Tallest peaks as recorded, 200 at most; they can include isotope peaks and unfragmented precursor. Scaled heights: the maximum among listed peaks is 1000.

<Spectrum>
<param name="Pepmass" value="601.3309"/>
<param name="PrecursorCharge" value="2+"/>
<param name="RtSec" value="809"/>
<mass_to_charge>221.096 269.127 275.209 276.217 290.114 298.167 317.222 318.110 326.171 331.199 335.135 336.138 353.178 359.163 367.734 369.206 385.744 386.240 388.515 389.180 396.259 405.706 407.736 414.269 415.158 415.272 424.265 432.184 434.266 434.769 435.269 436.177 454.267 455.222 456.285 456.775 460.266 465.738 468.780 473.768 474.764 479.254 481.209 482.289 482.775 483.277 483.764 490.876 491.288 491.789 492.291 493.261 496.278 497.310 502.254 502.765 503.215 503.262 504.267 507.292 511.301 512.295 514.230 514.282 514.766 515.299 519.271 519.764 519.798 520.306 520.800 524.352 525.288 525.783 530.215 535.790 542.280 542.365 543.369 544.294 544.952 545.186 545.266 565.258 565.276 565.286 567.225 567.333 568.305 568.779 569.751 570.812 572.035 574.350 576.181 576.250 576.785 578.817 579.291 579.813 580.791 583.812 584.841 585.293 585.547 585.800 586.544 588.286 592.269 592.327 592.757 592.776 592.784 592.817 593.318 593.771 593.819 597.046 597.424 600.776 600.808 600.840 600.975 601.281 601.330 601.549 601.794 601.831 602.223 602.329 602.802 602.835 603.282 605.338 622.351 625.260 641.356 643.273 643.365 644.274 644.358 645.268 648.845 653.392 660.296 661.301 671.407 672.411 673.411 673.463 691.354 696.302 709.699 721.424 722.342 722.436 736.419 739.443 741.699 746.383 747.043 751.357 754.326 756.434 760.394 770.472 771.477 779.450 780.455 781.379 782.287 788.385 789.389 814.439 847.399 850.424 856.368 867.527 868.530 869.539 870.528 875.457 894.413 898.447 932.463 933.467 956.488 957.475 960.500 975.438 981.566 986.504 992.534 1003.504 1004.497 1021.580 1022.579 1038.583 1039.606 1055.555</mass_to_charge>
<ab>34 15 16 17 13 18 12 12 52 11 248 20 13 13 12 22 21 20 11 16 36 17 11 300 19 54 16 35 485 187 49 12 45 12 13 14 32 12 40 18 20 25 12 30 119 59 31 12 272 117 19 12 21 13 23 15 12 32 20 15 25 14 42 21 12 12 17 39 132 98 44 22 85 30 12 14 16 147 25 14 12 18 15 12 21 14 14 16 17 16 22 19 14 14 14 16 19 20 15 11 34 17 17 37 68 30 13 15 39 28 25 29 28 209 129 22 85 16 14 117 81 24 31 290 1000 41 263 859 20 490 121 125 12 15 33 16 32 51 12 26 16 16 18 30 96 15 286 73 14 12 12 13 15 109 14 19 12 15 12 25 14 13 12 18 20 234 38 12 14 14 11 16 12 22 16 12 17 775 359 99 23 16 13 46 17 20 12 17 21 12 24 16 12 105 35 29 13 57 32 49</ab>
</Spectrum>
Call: YGNPVEKPAVK
Posterior probability: 0.99
Modifications: none; Calculated monoisotopic mass: 1200.6503 Da; Intensity explained: 67%; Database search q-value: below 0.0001; Stretches of unproven order: none
Labelled peaks: 601.330: p^2+ | 601.831: p^2+ isotope | 867.527: y8 | 602.329: p^2+ 2nd isotope | 434.266: y8^2+ | 868.530: y8 isotope | 414.269: y4 | 671.407: y6 | 491.288: y9^2+ | 335.135: b3 | 770.472: y7 | 592.817: p-17^2+ | 434.769: y8^2+ isotope | 542.365: y5 | 519.798: y10^2+ | 593.318: p-17^2+ isotope | 602.835: p^2+ 3rd isotope | 482.775: y9-17^2+ | 491.789: y9^2+ isotope | 869.539: y8 2nd isotope | 660.296: b6 | 593.819: p-17^2+ 2nd isotope | 672.411: y6 isotope | 483.277: y9-17^2+ isotope | 1038.583: y10 | 415.272: y4 isotope | 326.171: int PVE | 643.273: b6-17 | 435.269: y8^2+ 2nd isotope | 1055.555: b10 | 454.267: int PVEK | 514.230: b5-17 | 519.764: b10-17^2+ | 771.477: y7 isotope | 396.259: y4-18 | 432.184: b4 | 622.351: int PVEKPA | 482.289: y9-18^2+ | 653.392: y6-18 | 592.327: p-18^2+ | 644.274: b6-17 isotope | 543.369: y5 isotope | 981.566: y9 | 385.744: y7^2+ | 760.394: a7 | 336.138: b3 isotope | 492.291: y9^2+ 2nd isotope | 415.158: b4-17 | 519.271: b10-18^2+ | 788.385: b7 | 661.301: b6 isotope | 673.411: y6 2nd isotope | 956.488: b9 | 789.389: b7 isotope | 317.222: y3 | 318.110: b3-17

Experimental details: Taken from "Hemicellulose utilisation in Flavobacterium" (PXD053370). Sample species: Flavobacterium sp. F52. The sample: strain: DSM2064 (UW101); material: whole cells; medium: minimal A medium with xyloglucan. Protease for the digest: trypsin. Acquisition was done on Orbitrap Fusion.